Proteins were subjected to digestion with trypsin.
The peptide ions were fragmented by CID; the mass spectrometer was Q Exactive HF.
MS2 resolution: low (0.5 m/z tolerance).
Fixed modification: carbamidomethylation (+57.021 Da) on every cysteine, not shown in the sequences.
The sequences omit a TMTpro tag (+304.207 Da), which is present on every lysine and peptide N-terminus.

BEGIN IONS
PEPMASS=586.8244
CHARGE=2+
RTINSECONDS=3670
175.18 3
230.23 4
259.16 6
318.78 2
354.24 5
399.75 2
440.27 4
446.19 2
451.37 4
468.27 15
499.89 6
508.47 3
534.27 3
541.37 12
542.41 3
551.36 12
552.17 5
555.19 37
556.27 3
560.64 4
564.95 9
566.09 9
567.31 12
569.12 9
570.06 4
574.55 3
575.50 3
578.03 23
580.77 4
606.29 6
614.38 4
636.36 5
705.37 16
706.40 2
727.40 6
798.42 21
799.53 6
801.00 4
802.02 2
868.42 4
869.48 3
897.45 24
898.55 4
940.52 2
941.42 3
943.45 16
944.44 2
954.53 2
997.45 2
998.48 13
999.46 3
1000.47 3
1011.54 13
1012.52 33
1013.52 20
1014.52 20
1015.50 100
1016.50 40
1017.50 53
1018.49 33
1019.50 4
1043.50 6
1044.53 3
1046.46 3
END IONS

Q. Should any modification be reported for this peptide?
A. No modifications to list.

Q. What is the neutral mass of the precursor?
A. From (m/z − 1.00728) × 2 we get 1171.634 Da.

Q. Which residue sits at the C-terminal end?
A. That is arginine (R).

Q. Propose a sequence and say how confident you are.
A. YVCAVTR
Estimated probability: 99%

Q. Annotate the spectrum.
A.
mz,ion
175.18,y1
259.16,y2-NH3
440.27,a1
446.19,y4
468.27,b1
567.31,b2
578.03,p-H2O 2+
606.29,y5
705.37,y6
706.40,y6 iso1
727.40,b3
798.42,b4
799.53,b4 iso1
897.45,b5
898.55,b5 iso1
998.48,b6
999.46,b6 iso1

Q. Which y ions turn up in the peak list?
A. y1, y4, y5 and y6.

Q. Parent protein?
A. Nitric oxide synthase-interacting protein (NOSIP, Q9Y314), residues 221 to 227.

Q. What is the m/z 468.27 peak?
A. For m/z 468.27, the assignment is b1: the first residue (Y), charge 1+.